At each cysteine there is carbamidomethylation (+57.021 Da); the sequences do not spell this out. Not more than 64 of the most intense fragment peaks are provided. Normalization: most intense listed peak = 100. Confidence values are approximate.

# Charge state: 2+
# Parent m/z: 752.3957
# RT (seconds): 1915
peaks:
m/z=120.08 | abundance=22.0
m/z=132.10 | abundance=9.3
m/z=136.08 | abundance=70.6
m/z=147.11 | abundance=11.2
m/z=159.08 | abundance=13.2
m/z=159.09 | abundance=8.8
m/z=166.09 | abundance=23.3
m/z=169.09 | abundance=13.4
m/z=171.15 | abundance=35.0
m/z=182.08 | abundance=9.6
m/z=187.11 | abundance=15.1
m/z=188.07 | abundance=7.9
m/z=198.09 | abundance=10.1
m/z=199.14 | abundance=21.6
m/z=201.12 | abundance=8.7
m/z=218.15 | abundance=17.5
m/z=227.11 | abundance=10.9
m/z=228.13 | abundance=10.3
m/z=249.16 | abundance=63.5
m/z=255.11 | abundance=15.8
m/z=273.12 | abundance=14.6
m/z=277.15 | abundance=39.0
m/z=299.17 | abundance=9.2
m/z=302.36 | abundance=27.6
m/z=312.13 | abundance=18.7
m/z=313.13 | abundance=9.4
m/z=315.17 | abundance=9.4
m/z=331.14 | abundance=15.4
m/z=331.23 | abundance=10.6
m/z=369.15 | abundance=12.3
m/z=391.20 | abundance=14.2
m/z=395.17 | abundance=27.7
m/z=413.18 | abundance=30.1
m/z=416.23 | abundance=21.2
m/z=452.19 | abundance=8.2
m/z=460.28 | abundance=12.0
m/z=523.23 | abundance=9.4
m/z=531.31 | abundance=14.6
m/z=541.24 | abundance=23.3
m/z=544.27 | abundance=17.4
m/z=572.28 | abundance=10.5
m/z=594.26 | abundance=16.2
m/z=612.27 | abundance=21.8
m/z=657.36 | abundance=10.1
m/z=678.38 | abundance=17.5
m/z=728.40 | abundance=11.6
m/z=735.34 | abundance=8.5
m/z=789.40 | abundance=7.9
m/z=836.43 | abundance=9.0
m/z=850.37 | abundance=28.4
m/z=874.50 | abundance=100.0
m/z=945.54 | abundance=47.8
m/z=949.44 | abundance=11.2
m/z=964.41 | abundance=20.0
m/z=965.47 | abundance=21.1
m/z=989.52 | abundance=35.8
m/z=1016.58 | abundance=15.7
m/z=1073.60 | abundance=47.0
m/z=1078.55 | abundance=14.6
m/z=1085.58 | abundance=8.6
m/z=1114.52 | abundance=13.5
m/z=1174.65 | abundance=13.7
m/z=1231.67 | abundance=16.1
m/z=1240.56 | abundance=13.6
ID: GGGTGTGAAPVFAEIAK
Confidence: confident
Chemical formula: C66H106N18O22; Precursor error: +2.6 ppm; Matched intensity: 40%; Bond coverage: 12 of 16; Specificity: one end was not made by the enzyme
Peak identities:
| m/z | ion |
|---|---|
| 120.08 | imm F |
| 147.11 | y1 |
| 201.12 | y2-NH3 |
| 218.15 | y2 |
| 255.11 | b4-H2O |
| 273.12 | b4 |
| 312.13 | b5-H2O |
| 331.23 | y3 |
| 413.18 | b6-H2O |
| 460.28 | y4 |
| 531.31 | y5 |
| 541.24 | b8-H2O |
| 544.27 | internal PVFAE |
| 612.27 | b9-H2O |
| 657.36 | internal PVFAEI |
| 678.38 | y6 |
| 874.50 | y8 |
| 945.54 | y9 |
| 1016.58 | y10 |
| 1073.60 | y11 |
| 1174.65 | y12 |
| 1231.67 | y13 |

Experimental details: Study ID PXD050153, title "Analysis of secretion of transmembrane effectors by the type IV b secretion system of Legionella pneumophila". The sample under study is from Legionella pneumophila. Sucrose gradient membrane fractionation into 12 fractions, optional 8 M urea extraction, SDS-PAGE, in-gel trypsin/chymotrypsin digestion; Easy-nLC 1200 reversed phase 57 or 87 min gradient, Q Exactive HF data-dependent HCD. Digest: trypsin. Which fragmentation method? HCD.